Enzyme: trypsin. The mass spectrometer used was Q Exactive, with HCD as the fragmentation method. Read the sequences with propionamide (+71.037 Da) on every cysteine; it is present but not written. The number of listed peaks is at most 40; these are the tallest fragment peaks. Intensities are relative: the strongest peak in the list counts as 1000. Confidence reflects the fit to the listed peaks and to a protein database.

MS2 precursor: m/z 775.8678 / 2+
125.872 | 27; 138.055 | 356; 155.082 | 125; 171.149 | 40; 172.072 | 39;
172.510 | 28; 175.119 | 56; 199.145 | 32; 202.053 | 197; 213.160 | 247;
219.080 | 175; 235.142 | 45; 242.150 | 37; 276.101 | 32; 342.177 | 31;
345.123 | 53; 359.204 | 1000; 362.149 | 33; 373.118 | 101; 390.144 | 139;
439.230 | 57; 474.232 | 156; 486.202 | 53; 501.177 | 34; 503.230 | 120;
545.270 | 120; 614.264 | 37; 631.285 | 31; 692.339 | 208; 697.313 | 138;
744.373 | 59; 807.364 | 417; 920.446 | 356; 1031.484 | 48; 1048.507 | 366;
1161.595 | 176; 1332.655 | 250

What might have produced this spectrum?
AM(+15.99)GNLQIDFADPSR
Reliability: 99%

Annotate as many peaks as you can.
359.20 y3; 807.36 y7; 1048.51 y9; 920.45 y8; 1332.66 y12; 692.34 y6; 1161.60 y10; 219.08 b2; 474.23 y4; 390.14 b4; 155.08 b2-CH4SO; 545.27 y5; 503.23 b5; 373.12 b4-NH3; 744.37 b7; 439.23 b5-CH4SO; 175.12 y1; 486.20 b5-NH3; 1031.48 y9-NH3; 172.07 int(GN); 242.15 int(LQ); 614.26 b6-NH3; 362.15 a4; 276.10 b3; 631.29 b6; 342.18 y3-NH3

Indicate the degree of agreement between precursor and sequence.
We calculate m/z 775.8670, so the error is +1.0 ppm.

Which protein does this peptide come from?
Guanine nucleotide-binding protein G(i) subunit alpha-2 (GNAI2, P04899), residues 87 to 100.

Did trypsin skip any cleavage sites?
No missed cleavages.

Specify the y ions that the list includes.
y1, y3, y4, y5, y6, y7, y8, y9, y10 and y12.